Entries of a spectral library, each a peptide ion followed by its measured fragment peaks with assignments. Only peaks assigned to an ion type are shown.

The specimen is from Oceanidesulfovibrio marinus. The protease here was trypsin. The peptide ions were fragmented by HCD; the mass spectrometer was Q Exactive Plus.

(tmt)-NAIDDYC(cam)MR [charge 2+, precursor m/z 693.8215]
1) 136.075/15 "imm. Y"
2) 158.092/15 "y1-17"
3) 175.119/100 "y1"
4) 230.170/58 "intact tag"
5) 306.158/17 "y2"
6) 344.211/17 "b1"
7) 415.250/14 "b2"
8) 629.252/49 "y4"
9) 643.360/24 "b4"
10) 685.308/14 "p-17^2+"
11) 744.279/28 "y5"
12) 758.387/48 "b5"
P(correct): 99%

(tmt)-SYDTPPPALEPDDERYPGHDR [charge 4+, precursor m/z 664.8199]
1) 110.071/9 "imm. H"
2) 175.119/86 "y1"
3) 230.170/25 "intact tag"
4) 480.263/10 "b2"
5) 515.246/33 "y8^2+"
6) 572.761/12 "y9^2+"
7) 589.607/9 "y15^3+"
8) 595.292/56 "b3"
9) 621.959/28 "y16^3+"
10) 654.308/11 "y17^3+"
11) 678.328/39 "b4-18"
12) 678.799/33 "y11^2+"
13) 696.339/100 "b4"
14) 799.863/11 "y13^2+"
15) 835.381/18 "y14^2+"
16) 883.907/72 "y15^2+"
17) 923.928/10 "y16-17^2+"
18) 932.434/39 "y16^2+"
P(correct): 99%

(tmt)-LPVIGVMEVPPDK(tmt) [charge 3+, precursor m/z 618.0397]
1) 102.055/4 "imm. E"
2) 104.053/26 "imm. M"
3) 169.133/2 "internal PV-28"
4) 197.128/2 "internal PV"
5) 230.170/12 "intact tag"
6) 233.095/3 "internal ME-28"
7) 261.090/27 "internal ME"
8) 294.681/25 "y3^2+"
9) 315.259/2 "a1"
10) 343.207/100 "y4^2+"
11) 343.253/14 "b1"
12) 360.157/3 "internal VME"
13) 376.275/35 "y1"
14) 417.179/2 "internal GVME"
15) 491.301/12 "y2"
16) 539.375/13 "b3"
17) 588.354/41 "y3"
18) 652.458/13 "b4"
19) 667.396/2 "y4-18"
20) 685.407/95 "y4"
21) 709.480/49 "b5"
22) 780.554/3 "a6"
23) 784.477/4 "y5"
24) 808.548/45 "b6"
25) 939.590/8 "b7"
26) 1040.638/2 "a8"
27) 1068.631/24 "b8"
28) 1167.702/6 "b9"
P(correct): 99%

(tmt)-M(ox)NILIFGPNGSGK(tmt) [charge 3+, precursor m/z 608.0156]
1) 120.081/94 "imm. F"
2) 230.170/87 "intact tag"
3) 376.275/63 "y1"
4) 386.213/33 "y6-17^2+"
5) 394.726/63 "y6^2+"
6) 414.723/33 "y7-17^2+"
7) 433.296/84 "y2"
8) 520.328/40 "y3"
9) 577.351/81 "y4"
10) 604.330/51 "b3"
11) 653.420/33 "b4-64"
12) 691.393/42 "y5"
13) 717.415/100 "b4"
14) 766.502/34 "b5-64"
15) 788.447/25 "y6"
16) 830.500/72 "b5"
17) 845.468/27 "y7"
18) 977.567/21 "b6"
19) 1034.592/25 "b7"
P(correct): 99%

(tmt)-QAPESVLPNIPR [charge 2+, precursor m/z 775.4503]
1) 175.119/13 "y1"
2) 212.103/16 "internal PN"
3) 230.170/67 "intact tag"
4) 255.145/27 "y2-17"
5) 272.171/23 "y2"
6) 325.186/9 "internal LPN"
7) 330.233/23 "a1"
8) 358.228/100 "b1"
9) 401.270/20 "a2"
10) 429.265/90 "b2"
11) 596.351/23 "y5"
12) 655.360/11 "b4"
13) 709.433/8 "y6"
14) 742.392/8 "b5"
15) 766.447/7 "p-18^2+"
16) 766.940/22 "p-17^2+"
17) 841.461/19 "b6"
18) 895.535/13 "y8"
19) 954.545/31 "b7"
20) 1121.630/58 "y10"
21) 1165.639/6 "b9"
22) 1192.671/31 "y11"
23) 1278.725/6 "b10"
P(correct): 99%